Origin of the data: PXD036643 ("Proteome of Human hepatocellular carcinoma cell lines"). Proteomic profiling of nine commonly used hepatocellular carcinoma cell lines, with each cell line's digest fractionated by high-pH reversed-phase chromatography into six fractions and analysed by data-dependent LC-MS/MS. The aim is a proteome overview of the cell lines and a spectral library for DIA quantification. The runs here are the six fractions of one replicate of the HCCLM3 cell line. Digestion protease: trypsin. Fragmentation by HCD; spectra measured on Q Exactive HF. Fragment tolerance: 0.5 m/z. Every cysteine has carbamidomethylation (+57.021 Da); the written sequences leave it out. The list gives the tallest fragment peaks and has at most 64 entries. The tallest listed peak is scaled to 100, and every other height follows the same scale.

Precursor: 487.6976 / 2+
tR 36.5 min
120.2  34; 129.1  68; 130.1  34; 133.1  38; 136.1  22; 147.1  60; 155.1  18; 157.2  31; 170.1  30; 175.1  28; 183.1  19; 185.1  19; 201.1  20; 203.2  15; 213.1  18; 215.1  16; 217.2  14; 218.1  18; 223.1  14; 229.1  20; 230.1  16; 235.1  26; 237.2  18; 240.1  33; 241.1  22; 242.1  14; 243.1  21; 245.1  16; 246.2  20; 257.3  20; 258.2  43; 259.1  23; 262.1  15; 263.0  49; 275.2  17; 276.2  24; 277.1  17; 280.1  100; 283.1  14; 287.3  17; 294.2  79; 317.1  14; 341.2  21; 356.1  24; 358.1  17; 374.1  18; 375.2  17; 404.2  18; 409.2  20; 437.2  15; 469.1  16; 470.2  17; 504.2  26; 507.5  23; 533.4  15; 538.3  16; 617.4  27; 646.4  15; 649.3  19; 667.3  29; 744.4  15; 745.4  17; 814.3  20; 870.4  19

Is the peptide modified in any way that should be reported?
No, there is none to report.

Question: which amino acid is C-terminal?
K, lysine.

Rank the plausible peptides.
CFEEDFK
Assignment confidence: secure
Other possibilities: -

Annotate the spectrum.
280.1 a2; 294.2 y2; 129.1 y1-H2O; 147.1 y1; 133.1 a1; 120.2 immonium F; 667.3 y5; 276.2 y2-H2O; 409.2 y3 or a3; 814.3 y6; 649.3 y5-H2O; 538.3 y4; 437.2 b3